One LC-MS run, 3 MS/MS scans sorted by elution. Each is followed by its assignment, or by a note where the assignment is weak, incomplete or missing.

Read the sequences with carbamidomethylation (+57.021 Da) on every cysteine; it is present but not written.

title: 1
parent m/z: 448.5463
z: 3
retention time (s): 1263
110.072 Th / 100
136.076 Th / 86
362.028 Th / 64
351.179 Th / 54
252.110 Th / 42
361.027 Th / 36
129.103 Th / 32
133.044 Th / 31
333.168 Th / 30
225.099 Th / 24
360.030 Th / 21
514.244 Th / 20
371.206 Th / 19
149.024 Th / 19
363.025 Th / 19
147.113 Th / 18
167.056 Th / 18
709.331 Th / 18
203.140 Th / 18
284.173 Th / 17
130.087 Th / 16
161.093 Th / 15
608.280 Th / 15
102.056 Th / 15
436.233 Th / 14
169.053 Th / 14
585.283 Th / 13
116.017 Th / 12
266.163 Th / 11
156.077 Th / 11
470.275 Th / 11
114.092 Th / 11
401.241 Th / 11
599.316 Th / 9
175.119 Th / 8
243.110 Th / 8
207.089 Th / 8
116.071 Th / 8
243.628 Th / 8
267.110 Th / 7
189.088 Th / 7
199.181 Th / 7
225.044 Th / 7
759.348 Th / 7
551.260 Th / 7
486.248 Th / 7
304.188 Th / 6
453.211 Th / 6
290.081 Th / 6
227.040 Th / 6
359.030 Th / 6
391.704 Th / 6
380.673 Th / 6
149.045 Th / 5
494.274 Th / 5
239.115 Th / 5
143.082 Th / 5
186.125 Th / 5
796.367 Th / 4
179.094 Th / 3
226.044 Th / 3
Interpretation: HNVYACEVSHK
Confidence: near certain
Share of listed intensity explained: 57% | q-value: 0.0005
Annotated peaks: 102.06 imm E | 110.07 imm H | 129.10 y1-H2O | 130.09 y1-NH3 | 133.04 imm C(cam) | 136.08 imm Y | 147.11 y1 | 207.09 internal-SH-H2O | 225.10 internal-SH | 252.11 b2 | 266.16 y2-H2O | 284.17 y2 | 290.08 internal-CE | 333.17 b3-H2O | 351.18 b3 | 371.21 y3 | 453.21 internal-EVSH | 470.28 y4 | 486.25 a4 | 514.24 b4 | 585.28 b5 | 599.32 y5 | 759.35 y6

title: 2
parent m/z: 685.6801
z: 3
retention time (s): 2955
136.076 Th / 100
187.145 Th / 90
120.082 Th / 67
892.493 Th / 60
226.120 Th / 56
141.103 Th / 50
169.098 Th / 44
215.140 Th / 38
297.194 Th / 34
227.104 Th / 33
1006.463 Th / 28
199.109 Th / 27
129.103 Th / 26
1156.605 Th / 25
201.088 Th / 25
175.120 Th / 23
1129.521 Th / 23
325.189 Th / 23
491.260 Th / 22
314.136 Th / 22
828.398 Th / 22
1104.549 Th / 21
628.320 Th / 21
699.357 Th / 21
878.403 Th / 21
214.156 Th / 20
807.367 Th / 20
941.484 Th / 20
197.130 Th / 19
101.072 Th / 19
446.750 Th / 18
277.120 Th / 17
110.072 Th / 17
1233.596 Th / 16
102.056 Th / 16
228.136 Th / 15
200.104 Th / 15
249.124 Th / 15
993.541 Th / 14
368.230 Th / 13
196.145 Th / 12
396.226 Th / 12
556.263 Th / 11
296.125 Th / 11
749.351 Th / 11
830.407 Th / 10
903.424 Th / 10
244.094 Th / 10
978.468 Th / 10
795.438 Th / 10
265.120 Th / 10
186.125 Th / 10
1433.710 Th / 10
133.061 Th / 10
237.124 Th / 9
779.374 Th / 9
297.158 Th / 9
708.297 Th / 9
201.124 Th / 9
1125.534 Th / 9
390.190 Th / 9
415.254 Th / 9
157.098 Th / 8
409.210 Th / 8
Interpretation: PAGVAPESLEYLEAHGTGTR
Confidence: very likely
Share of listed intensity explained: 43%
Annotated peaks: 102.06 imm E | 110.07 imm H | 136.08 imm Y | 141.10 a2 | 169.10 b2 | 175.12 y1 | 226.12 b3 | 228.14 internal-AGV | 296.13 internal-PES-H2O | 297.19 a4 | 314.14 internal-PES | 325.19 b4 | 368.23 a5 | 396.23 b5 | 491.26 y5 | 556.26 internal-PESLE | 628.32 y6 | 699.36 y7 | 828.40 y8 | 830.41 y15^2 | 941.48 y9 | 1104.55 y10 | 1233.60 y11 | 1433.71 y13

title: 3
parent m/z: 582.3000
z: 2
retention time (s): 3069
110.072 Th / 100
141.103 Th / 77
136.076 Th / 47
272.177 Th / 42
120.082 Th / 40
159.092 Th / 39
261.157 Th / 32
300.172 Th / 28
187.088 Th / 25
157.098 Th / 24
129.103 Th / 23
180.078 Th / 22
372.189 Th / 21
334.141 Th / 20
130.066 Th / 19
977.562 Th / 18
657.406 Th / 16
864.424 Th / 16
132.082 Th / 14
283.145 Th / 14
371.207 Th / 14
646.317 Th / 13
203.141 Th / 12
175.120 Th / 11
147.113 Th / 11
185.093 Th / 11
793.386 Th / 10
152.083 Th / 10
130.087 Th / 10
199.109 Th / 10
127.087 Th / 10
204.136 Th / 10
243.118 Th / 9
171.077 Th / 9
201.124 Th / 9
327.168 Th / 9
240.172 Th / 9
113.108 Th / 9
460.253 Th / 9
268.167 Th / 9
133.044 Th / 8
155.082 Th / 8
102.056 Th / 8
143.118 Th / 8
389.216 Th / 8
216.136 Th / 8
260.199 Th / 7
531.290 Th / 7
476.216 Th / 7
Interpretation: unassigned

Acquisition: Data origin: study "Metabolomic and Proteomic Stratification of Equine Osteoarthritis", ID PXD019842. Material from Equus caballus was analysed. Experimental condition: material: synovial fluid; extract: ProteoMiner depleted. Proteins were proteolysed with trypsin. Measurements were performed with Q Exactive as the instrument.